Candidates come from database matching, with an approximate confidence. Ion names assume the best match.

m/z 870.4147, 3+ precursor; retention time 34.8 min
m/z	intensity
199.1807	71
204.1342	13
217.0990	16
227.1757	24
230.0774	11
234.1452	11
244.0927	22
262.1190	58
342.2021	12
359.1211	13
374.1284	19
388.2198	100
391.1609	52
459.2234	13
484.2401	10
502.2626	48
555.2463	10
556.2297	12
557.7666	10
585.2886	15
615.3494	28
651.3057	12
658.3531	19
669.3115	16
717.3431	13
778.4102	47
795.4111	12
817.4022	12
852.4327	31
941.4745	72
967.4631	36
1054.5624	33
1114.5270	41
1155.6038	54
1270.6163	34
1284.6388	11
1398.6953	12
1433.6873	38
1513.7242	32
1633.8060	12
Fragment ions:
- 234.15: y2
- 262.12: b2
- 391.16: b3
- 557.77: y11(2+)
- 658.35: y7
- 717.34: y14(2+)
- 795.41: y8
- 817.40: y16(2+)
- 852.43: y9
- 967.46: y10
- 1114.53: y11
- 1270.62: y13
- 1433.69: y14
- 1633.81: y16
Putative peptide: FNEIEEDVSIYGVFDGHGGPNVSK
ID confidence: highly likely
Formula: C116H169N29O40 | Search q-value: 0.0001 | Order not shown by the fragments: F1-N2, I4-V8, S9-I10, G12-V13, G18-V22, S23-K24

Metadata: Sample details: organism: Plasmodium falciparum; strain: NF54; extract: streptavidin pull-down of biotinylated proteins; method: nanoLC-MS/MS Orbitrap Exploris 480 DDA positive mode. Enzyme used for proteolysis: trypsin. The fragmentation method was HCD.